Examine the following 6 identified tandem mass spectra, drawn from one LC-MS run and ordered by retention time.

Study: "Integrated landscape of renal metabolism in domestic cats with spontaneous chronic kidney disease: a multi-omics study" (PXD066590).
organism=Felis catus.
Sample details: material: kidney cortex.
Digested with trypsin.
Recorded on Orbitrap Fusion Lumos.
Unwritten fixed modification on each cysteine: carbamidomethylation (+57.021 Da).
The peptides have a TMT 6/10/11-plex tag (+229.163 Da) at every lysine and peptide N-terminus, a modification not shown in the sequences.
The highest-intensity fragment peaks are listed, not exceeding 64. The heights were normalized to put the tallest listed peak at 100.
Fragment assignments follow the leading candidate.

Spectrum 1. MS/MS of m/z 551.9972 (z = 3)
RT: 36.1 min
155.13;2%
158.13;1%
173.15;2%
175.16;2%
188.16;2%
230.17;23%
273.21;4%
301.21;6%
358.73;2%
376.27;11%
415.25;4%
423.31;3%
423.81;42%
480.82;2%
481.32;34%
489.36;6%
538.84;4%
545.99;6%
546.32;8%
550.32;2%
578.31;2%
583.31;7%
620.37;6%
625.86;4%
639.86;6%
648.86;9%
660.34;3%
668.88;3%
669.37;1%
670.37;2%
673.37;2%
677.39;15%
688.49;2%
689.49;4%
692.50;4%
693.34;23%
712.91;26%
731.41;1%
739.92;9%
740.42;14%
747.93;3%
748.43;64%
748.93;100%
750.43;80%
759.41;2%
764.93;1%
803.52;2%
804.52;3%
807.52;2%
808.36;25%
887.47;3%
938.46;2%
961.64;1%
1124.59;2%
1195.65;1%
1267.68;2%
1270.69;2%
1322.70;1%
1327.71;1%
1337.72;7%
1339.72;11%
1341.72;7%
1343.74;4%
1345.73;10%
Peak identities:
ion	m/z
y1	376.27
y2	489.36
y3 2+	423.81
y4	961.64
y4 2+	481.32
y5 2+	538.84
y6 2+	620.37
y7 2+	677.39
b1	301.21
b2	415.25
b3	578.31
b4	693.34
b5	808.36
b6 2+	583.31
b7 2+	639.86
y7-NH3 2+	668.88
a1	273.21
a3	550.32
precursor-H2O 3+	545.99
precursor-NH3 3+	546.32
intact tag	230.17
Top candidate: ANYDDKLK
Confidence in the match: confident
Calculated mass: 1652.9706 Da; Precursor neutral mass: 1652.970 Da

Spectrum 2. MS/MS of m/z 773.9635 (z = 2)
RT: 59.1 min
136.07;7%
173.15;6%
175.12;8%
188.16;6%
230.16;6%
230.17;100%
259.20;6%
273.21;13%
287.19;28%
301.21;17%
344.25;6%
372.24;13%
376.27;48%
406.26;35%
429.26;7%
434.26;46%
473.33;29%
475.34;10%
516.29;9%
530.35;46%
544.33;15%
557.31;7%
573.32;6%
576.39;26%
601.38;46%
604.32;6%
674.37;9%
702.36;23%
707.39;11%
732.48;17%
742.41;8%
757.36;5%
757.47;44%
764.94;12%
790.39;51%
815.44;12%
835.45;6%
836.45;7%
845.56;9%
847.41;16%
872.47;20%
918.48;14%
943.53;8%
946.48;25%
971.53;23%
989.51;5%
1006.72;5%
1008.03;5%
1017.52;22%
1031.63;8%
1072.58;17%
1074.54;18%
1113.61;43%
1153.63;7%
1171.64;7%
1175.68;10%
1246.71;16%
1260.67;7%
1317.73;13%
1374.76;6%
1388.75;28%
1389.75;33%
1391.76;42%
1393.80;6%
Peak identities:
ion	m/z
y1	376.27
y2	475.34
y3	576.39
y5	732.48
y6	845.56
y8	1031.63
y10	1175.68
y11	1246.71
b1	301.21
b2	372.24
b3	429.26
b4	516.29
b5	573.32
b6	702.36
b7	815.44
b8	872.47
b9	971.53
b10	1072.58
b11	1171.64
b11-H2O	1153.63
a1	273.21
a2	344.25
a6	674.37
a9	943.53
intact tag	230.17
Top candidate: AAGSGELGVTVK
Confidence in the match: confident
Calculated mass: 1545.9132 Da; Precursor neutral mass: 1545.912 Da

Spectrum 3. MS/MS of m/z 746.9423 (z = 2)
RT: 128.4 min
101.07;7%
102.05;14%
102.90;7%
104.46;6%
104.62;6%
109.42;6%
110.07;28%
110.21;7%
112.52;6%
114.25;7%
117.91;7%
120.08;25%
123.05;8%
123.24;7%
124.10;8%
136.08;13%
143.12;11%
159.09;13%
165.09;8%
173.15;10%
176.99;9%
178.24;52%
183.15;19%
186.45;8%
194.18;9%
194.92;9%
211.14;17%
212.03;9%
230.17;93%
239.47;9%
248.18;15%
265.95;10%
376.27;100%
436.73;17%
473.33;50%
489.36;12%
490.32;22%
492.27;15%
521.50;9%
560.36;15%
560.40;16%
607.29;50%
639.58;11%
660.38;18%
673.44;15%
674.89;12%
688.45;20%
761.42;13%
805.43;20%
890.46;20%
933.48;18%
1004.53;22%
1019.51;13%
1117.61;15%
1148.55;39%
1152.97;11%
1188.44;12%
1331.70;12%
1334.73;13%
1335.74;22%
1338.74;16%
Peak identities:
ion	m/z
y1	376.27
y2	489.36
y3	560.40
y4	688.45
b2	492.27
b3	607.29
b5	805.43
b6	933.48
b7	1004.53
b8	1117.61
imm Q	101.07
imm F	120.08
intact tag	230.17
Top candidate: FDDVVQAIK
Confidence in the match: confident
Calculated mass: 1491.8703 Da; Precursor neutral mass: 1491.870 Da

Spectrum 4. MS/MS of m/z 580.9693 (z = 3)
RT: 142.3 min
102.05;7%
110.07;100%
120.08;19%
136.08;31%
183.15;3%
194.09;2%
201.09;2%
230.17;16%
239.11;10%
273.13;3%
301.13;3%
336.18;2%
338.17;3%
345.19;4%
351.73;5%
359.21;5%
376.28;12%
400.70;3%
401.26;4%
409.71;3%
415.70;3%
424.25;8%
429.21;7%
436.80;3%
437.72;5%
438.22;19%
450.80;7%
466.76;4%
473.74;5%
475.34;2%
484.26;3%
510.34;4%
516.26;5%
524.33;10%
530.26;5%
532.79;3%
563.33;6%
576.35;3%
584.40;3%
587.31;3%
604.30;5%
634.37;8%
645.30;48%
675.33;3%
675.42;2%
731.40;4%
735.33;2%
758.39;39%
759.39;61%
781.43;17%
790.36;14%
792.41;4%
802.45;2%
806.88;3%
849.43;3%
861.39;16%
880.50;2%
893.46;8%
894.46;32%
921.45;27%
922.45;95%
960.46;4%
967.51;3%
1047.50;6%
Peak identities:
ion	m/z
y4	563.33
y5	634.37
y6	781.43
y7	880.50
b1	359.21
b3	604.30
b4	675.33
b5	790.36
b6	861.39
b7	960.46
imm E	102.05
imm F	120.08
intact tag	230.17
Top candidate: EMNADAVFAFQLR
Confidence in the match: fairly confident
Calculated mass: 1739.8868 Da; Precursor neutral mass: 1739.886 Da

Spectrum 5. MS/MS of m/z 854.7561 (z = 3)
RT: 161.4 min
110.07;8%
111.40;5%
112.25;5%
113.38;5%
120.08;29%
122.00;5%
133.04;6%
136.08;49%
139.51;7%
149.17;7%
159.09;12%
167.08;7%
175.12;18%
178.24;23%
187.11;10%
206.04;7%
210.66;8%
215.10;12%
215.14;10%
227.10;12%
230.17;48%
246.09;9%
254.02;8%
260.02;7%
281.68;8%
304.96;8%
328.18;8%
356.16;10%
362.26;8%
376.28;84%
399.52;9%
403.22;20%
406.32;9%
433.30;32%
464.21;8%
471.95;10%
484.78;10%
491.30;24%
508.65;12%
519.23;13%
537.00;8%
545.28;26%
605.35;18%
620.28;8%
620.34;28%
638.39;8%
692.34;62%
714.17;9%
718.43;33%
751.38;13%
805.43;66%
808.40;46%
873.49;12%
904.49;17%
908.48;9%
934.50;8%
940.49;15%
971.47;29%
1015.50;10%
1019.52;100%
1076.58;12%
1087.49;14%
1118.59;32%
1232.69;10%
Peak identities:
ion	m/z
y1	376.28
y2	491.30
y3	620.34
y4	751.38
y5	808.40
y6	971.47
b3	545.28
b4	692.34
b5	805.43
b6	904.49
b7	1019.52
b8	1118.59
internal-VD-CO	187.11
internal-VD	215.10
internal-NM	246.09
internal-IVD	328.18
imm F	120.08
imm Y	136.08
intact tag	230.17
Top candidate: AEDFIVDVINMDYGMEDK
Confidence in the match: confident
Calculated mass: 2561.2435 Da; Precursor neutral mass: 2561.246 Da

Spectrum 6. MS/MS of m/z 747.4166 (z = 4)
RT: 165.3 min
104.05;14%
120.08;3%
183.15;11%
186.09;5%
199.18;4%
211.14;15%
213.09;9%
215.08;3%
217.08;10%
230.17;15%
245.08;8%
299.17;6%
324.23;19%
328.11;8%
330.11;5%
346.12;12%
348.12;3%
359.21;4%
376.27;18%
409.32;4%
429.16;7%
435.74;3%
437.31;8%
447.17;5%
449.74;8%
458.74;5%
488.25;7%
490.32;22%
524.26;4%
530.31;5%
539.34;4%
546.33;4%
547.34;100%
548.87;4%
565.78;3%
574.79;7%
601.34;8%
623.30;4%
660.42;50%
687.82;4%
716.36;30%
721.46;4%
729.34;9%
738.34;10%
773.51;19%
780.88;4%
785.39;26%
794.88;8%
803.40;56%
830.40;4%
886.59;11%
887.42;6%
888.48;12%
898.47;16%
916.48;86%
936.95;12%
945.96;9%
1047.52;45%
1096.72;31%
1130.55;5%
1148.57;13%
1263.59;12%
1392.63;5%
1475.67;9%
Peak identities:
ion	m/z
y1	376.27
y2	490.32
y3	547.34
y4	660.42
y5	773.51
y6	886.59
y8	1096.72
y8 2+	548.87
b1	359.21
b2	488.25
b3	601.34
b4	716.36
b5	803.40
b6	916.48
b7	1047.52
b8	1148.57
b9	1263.59
b10	1392.63
y3-NH3	530.31
b5-H2O	785.39
b6-H2O	898.47
b8-H2O	1130.55
b11-H2O	1475.67
a6	888.48
internal-PI-CO	183.15
internal-AN	186.09
internal-PI	211.14
internal-TD	217.08
internal-DE	245.08
internal-IAN	299.17
internal-PIL	324.23
internal-TDE-H2O	328.11
internal-MTD-H2O	330.11
internal-TDE	346.12
internal-MTD	348.12
internal-PILI	437.31
internal-TDET	447.17
imm M	104.05
intact tag	230.17
Top candidate: EELDSLMTDETIANVPILILGNK
Confidence in the match: confident
Calculated mass: 2985.6350 Da; Precursor neutral mass: 2985.637 Da